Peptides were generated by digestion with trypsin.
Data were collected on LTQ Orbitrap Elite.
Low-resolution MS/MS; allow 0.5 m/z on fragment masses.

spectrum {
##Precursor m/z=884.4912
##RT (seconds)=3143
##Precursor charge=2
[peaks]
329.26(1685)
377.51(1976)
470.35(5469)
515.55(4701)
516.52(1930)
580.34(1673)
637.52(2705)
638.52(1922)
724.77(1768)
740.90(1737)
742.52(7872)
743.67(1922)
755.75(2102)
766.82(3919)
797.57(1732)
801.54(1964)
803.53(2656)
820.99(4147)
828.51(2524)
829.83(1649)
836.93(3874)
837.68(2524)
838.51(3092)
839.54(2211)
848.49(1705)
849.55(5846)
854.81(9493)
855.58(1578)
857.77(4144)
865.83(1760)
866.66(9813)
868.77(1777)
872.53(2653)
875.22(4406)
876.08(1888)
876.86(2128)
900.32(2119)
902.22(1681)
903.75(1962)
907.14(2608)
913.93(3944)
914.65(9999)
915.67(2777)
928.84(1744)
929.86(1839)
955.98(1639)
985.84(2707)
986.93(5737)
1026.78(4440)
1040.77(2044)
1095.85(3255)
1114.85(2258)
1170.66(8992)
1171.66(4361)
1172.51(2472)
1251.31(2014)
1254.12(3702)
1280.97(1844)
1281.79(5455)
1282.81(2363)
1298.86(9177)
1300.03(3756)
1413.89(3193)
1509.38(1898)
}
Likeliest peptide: KLLDQGQAGDNIGALVR (confident)
Calculated mass: 1766.9639 Da | Mass error: +2.2 ppm | Explained intensity: 46% | Bonds covered: 9 of 16 | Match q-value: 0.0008 | Observed mass: 1766.968 Da | Order not fixed by the main ion series: K1-L3, G6-Q7, N11-I12, G13-V16
Fragment matches:
* 515.55 = y(5)
* 742.52 = y(7)
* 857.77 = y(8)
* 914.65 = y(9)
* 985.84 = y(10)
* 1170.66 = y(12)
* 1298.86 = y(13)
* 1413.89 = y(14)
* 470.35 = b(4)
* 854.81 = b(8)
* 1026.78 = b(10)
* 797.57 = b(16)^2
* 580.34 = b(5)-H2O
* 637.52 = b(6)-H2O
* 837.68 = b(8)-NH3
* 875.22 = precursor-H2O^2
* 516.52 = y(5)+i
* 743.67 = y(7)+i
* 915.67 = y(9)+i
* 1171.66 = y(12)+i
* 1300.03 = y(13)+i